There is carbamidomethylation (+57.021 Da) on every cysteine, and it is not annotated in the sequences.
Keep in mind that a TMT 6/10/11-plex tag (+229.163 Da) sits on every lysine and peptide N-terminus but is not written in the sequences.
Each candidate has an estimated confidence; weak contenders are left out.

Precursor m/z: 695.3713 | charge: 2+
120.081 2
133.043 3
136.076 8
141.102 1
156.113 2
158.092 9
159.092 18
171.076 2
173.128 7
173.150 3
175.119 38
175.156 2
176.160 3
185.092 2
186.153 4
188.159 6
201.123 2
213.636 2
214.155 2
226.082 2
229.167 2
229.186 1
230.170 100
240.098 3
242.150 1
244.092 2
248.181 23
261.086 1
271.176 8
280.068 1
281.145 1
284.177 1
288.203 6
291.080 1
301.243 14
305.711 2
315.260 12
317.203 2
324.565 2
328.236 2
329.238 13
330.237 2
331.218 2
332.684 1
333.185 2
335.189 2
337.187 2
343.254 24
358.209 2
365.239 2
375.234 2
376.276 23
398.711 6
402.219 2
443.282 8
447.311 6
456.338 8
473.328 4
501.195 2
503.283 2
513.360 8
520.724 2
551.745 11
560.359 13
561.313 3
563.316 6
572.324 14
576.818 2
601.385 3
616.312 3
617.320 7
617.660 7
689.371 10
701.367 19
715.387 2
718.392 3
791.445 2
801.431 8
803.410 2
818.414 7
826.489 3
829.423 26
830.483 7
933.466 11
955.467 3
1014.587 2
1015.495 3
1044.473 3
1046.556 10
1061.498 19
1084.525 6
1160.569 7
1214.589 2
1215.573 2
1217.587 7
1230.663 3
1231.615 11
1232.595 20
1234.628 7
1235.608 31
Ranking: {"VNEEQWSLR": "99%"}
PTMs: only the fixed ones
Molecular formula: C58[13C]4H97N16[15N]O19
Share of listed intensity explained: 46%
Cleavages seen: 8 of 8
From protein: E3 ubiquitin-protein ligase UBR5 (UBR5, O95071)
Order not fixed by the main ion series: none
Identified fragments: tag ion (230.170); y1 (175.119); b5 (829.423); b4 (701.367); y8 (1061.498); imm(W) (159.092); b3 (572.324); a1 (301.243); b1 (329.238); y5 (689.371); y1-NH3 (158.092); b2 (443.282); y2-NH3 (271.176); a5 (801.431); y6 (818.414); b7-H2O (1084.525); y2 (288.203); b6 (1015.495); y8-NH3 (1044.473); y4 (561.313); y3-NH3 (358.209); int(NEEQ) (501.195); y3 (375.234)

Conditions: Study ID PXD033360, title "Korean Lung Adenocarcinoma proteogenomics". The sample was taken from Homo sapiens. Cleaved with trypsin. Data were collected with HCD fragmentation on Q Exactive.